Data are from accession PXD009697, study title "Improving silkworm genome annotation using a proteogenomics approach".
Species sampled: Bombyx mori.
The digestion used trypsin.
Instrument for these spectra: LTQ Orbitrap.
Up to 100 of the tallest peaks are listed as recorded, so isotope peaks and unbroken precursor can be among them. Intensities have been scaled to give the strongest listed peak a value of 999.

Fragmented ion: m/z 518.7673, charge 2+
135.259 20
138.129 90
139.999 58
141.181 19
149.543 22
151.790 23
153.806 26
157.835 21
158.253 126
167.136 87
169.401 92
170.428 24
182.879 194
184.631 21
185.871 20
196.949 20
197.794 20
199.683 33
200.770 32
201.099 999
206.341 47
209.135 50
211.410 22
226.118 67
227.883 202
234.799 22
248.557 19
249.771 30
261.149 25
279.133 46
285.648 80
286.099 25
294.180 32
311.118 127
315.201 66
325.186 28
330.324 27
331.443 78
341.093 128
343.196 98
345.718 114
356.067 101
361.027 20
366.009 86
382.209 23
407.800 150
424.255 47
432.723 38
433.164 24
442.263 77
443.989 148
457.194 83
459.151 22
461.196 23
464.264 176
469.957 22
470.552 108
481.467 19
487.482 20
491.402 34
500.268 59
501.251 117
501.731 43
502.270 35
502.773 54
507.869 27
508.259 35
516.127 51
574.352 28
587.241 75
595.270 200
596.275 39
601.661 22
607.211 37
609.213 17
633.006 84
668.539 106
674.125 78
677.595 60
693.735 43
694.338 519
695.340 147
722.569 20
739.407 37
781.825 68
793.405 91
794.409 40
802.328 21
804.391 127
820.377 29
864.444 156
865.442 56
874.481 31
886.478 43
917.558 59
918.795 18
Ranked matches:
1) ATAVVN(deam)GEFK (prob. 95%)
Mods: deamidation on N6
Calculated monoisotopic mass: 1035.5237 Da
Precursor mass error: -3.5 ppm
Species: Bombyx mori
Measured neutral mass: 1035.520 Da
Fragment ions: 694.338 y6+ | 595.270 y5+ | 864.444 y8+ | 695.340 y6+ 13C | 343.196 b4+ | 793.405 y7+ | 442.263 b5+ | 226.118 b3-H2O+ | 315.201 a4+ | 865.442 y8+ 13C | 424.255 b5-H2O+ | 794.409 y7+ 13C | 596.275 y5+ 13C | 432.723 y8++ | 294.180 y2+ | 325.186 b4-H2O+